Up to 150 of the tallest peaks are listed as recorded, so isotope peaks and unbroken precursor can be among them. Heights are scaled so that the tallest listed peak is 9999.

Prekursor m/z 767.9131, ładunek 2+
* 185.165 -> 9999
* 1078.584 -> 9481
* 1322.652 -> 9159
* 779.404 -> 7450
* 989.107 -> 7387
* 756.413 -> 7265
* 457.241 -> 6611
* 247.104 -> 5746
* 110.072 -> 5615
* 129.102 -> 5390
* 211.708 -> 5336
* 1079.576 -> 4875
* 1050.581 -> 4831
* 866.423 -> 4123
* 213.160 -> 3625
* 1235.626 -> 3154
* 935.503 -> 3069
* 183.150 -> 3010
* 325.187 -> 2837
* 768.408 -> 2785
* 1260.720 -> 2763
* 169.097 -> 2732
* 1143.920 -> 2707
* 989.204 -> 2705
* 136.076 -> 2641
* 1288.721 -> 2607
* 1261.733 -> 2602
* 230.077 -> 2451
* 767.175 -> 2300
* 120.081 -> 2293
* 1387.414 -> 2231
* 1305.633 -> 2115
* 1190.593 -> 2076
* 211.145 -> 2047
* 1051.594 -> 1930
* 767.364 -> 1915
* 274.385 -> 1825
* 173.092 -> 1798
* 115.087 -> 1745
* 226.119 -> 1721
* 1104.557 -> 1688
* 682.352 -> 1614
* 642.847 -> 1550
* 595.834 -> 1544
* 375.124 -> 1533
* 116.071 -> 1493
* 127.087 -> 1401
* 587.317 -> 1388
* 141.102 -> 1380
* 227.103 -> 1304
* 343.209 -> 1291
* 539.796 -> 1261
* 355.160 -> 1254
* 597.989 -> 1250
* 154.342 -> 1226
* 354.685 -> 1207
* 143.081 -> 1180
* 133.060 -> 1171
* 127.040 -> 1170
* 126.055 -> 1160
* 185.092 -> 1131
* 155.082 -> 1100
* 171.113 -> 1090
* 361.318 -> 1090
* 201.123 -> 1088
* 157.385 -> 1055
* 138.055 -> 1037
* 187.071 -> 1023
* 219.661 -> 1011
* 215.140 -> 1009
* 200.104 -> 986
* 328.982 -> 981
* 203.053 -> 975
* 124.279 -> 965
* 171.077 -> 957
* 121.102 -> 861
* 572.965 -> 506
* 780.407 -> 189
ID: LVSNWRPPQPINN (0.99)
Mods: none; Elemental formula: C69H107N21O19; Cleavages seen: 8 of 12; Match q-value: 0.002; Precursor neutral mass: 1533.812 Da; Order not fixed by the main ion series: L1-V2, N4-W5, P8-Q9, P10-I11
Peak identities: 133.060 y1, 183.150 int PI-28, 185.165 a2, 211.145 int PI, 213.160 b2, 226.119 int PQ, 230.077 y2-17, 247.104 y2, 325.187 int PIN, 457.241 y4, 539.796 b9^2+, 682.352 y6, 756.413 b6, 779.404 y7, 780.407 y7 isotope, 935.503 y8, 1050.581 a9, 1078.584 b9, 1104.557 y9-17, 1235.626 y10, 1260.720 a11, 1261.733 a11 isotope, 1288.721 b11, 1305.633 y11-17, 1322.652 y11

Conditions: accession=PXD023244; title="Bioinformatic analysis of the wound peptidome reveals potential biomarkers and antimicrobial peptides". Material from Homo sapiens was analysed. The study characterizes the low molecular weight peptidome of human wound fluids (sterile acute drainage fluid after mastectomy, and dressing fluid from non-infected and infected facial skin graft wounds) to find biomarkers and antimicrobial peptides. Sample conditions: material: wound fluid; method: Q Exactive HF-X, label free, data-dependent acquisition. Enzyme field: none; sample not digested.